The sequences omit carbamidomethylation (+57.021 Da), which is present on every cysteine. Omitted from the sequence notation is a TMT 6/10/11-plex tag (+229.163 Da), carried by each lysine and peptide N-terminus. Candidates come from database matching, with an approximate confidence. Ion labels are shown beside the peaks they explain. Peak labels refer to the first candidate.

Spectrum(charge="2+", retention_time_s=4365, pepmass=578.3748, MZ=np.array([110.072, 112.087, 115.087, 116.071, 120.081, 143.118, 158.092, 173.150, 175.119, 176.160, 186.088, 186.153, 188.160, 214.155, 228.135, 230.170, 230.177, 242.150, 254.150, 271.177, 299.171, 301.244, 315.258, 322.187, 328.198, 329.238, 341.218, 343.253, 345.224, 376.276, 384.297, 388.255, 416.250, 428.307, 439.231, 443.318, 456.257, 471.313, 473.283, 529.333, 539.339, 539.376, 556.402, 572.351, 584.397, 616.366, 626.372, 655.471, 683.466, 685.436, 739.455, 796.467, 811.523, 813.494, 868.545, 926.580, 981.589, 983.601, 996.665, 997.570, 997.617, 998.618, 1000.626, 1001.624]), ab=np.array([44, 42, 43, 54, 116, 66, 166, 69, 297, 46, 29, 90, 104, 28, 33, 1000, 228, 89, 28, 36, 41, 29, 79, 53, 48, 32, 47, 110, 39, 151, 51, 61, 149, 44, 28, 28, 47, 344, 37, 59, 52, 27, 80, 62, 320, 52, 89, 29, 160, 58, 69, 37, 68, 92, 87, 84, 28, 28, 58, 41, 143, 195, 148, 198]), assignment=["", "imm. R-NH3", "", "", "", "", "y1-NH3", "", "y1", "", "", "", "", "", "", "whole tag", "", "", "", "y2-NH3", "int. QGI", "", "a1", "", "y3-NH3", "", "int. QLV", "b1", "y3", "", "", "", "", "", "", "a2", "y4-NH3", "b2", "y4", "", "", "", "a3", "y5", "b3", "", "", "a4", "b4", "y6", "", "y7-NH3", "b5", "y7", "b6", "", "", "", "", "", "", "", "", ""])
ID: LQLVQGIR - confident
Error: +1.1 ppm
Explained intensity: 53%
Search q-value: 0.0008
Observed mass: 1154.735 Da
Order not shown by the fragments: none

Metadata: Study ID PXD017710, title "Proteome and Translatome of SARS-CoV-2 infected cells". Organism of origin: Homo sapiens. Sample conditions: run type: fraction series; material: cells; fraction: 7. Peptides were generated by digestion with trypsin. How were the spectra acquired? On Q Exactive HF, using HCD.